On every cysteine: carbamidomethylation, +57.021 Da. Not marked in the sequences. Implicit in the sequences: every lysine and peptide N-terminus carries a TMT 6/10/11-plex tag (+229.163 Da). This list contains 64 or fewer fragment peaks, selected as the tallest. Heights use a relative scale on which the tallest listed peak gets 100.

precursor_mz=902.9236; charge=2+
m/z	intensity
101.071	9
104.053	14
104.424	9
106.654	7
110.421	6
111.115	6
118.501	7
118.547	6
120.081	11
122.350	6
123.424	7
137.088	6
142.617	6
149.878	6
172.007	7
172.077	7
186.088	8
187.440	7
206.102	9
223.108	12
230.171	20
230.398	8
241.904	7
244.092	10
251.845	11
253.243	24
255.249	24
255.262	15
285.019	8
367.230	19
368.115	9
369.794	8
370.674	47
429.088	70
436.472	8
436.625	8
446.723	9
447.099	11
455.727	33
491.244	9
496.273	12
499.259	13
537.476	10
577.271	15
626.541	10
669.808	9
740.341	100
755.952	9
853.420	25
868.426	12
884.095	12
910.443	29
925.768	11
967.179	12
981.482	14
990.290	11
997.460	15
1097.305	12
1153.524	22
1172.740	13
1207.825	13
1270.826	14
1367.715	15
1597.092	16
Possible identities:
  HEEDIGAGDQGLMFG, probability 99%
Calculated mass: 1803.8301 Da; Precursor error: +1.4 ppm; Cleavages seen: 9 of 14; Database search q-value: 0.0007; Protein's organism: Cyprinodon variegatus; Observed mass: 1803.833 Da; Cleavage: one end was not made by the enzyme; Order taken from the database: E3-D4, G8-D9, Q10-G11, L12-M13, F14-G15
Matched peaks:
101.071	9	imm(Q)
104.053	14	imm(M)
104.424	9	n/a
106.654	7	n/a
110.421	6	n/a
111.115	6	n/a
118.501	7	n/a
118.547	6	n/a
120.081	11	imm(F)
122.350	6	n/a
123.424	7	n/a
137.088	6	n/a
142.617	6	n/a
149.878	6	n/a
172.007	7	n/a
172.077	7	n/a
186.088	8	internal GAG
187.440	7	n/a
206.102	9	n/a
223.108	12	y2
230.171	20	tag ion
230.398	8	n/a
241.904	7	n/a
244.092	10	internal AGD
251.845	11	n/a
253.243	24	n/a
255.249	24	n/a
255.262	15	n/a
285.019	8	n/a
367.230	19	b1
368.115	9	n/a
369.794	8	n/a
370.674	47	n/a
429.088	70	n/a
436.472	8	n/a
436.625	8	n/a
446.723	9	n/a
447.099	11	n/a
455.727	33	n/a
491.244	9	b7++
496.273	12	b2
499.259	13	n/a
537.476	10	n/a
577.271	15	b9++
626.541	10	n/a
669.808	9	b11++
740.341	100	b4
755.952	9	n/a
853.420	25	b5
868.426	12	n/a
884.095	12	n/a
910.443	29	b6
925.768	11	n/a
967.179	12	n/a
981.482	14	b7
990.290	11	n/a
997.460	15	n/a
1097.305	12	n/a
1153.524	22	b9
1172.740	13	n/a
1207.825	13	n/a
1270.826	14	n/a
1367.715	15	n/a
1597.092	16	n/a

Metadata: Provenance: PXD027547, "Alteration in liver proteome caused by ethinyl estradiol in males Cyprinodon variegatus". The analysed material came from Cyprinodon variegatus. The sample: run type: fraction series; material: liver; sex: male; TMT mix: 5 ethinyl estradiol 100 ng/L pools and 5 solvent control (DMSO) pools; time: 7 days exposure. Cleaved with trypsin. Measured on LTQ Orbitrap Elite.